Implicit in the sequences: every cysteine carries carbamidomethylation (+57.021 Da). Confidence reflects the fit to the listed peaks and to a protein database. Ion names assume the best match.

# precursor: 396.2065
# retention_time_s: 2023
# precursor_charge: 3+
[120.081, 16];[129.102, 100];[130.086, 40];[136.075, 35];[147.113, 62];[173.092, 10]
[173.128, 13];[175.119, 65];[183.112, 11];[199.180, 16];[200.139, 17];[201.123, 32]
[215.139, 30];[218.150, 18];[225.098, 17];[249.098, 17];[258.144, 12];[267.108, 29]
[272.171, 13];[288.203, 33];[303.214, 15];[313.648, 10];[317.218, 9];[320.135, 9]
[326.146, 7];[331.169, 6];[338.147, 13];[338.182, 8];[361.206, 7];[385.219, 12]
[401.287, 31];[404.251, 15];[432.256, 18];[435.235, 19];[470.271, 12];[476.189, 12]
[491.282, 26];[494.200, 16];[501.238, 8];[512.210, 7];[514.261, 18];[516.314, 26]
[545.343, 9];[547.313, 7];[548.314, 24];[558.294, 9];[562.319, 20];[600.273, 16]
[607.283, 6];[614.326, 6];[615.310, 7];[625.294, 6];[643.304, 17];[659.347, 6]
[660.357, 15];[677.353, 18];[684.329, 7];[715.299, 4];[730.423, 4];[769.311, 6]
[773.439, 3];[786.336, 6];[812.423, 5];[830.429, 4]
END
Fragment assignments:
147.113  y(1)
317.218  y(3)
404.251  y(4)
491.282  y(5)
562.319  y(6)
267.108  b(2)
338.147  b(3)
512.210  b(5)
625.294  b(6)
129.102  y(1)-H2O
130.086  y(1)-NH3
249.098  b(2)-H2O
320.135  b(3)-H2O
494.200  b(5)-H2O
607.283  b(6)-H2O
258.144  SGL internal
Rank 1: EHASSLASSGLK
How sure: confident, 99%
Other possibilities: none close
Elemental formula: C49H83N15O19; Monoisotopic mass: 1185.5990 Da; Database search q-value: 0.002; Observed mass: 1185.598 Da; Residues the ladder does not order: E1-H2, G10-L11

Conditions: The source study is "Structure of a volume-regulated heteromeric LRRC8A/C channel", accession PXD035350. Organisms in this study: Homo sapiens and Mus musculus. Peptides were generated by digestion with trypsin. Instrument | Orbitrap Exploris 480.